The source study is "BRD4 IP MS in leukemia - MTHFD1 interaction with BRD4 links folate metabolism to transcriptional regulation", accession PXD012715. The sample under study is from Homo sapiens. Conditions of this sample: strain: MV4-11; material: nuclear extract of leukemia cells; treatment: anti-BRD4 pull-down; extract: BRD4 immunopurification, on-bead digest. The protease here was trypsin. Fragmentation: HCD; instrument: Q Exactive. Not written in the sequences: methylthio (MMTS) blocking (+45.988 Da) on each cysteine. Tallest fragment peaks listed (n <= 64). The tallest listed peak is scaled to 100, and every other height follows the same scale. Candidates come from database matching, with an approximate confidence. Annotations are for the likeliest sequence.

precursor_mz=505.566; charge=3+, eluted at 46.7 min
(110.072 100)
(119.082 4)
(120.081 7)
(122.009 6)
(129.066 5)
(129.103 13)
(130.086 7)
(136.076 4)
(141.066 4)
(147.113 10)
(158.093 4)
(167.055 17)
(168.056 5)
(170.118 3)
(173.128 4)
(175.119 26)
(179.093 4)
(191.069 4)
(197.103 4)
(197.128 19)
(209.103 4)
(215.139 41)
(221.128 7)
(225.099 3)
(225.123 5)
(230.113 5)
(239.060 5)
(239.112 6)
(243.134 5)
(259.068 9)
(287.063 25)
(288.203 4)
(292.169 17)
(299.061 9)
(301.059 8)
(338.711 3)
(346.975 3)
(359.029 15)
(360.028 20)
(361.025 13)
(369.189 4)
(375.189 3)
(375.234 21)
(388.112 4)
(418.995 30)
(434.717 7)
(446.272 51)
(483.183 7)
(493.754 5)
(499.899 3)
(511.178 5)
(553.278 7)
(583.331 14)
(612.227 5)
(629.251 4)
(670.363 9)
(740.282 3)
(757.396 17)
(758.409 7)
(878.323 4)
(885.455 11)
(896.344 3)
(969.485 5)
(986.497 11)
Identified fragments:
175.12,y1
288.20,y2
375.23,y3
446.27,y4
583.33,y5
292.17,y5++
670.36,y6
757.40,y7
885.46,y8
986.50,y9
493.75,y9++
375.19,y10+++
243.13,b2
158.09,y1-NH3
434.72,y8-NH3++
553.28,y10-H2O++
225.12,b2-H2O
511.18,b4-H2O
612.23,b5-H2O
740.28,b6-H2O
215.14,a2
197.10,internal SH-CO
209.10,internal HA
225.10,internal SH
230.11,internal TQ
239.11,internal HT
259.07,internal CH-CO
287.06,internal CH
388.11,internal CHT
110.07,immonium H
Match: ELCHTQSSHASLR, probability 99%
Modified residues: only the fixed ones
Precursor neutral mass: 1513.676 Da
Residues the ladder does not order: E1-L2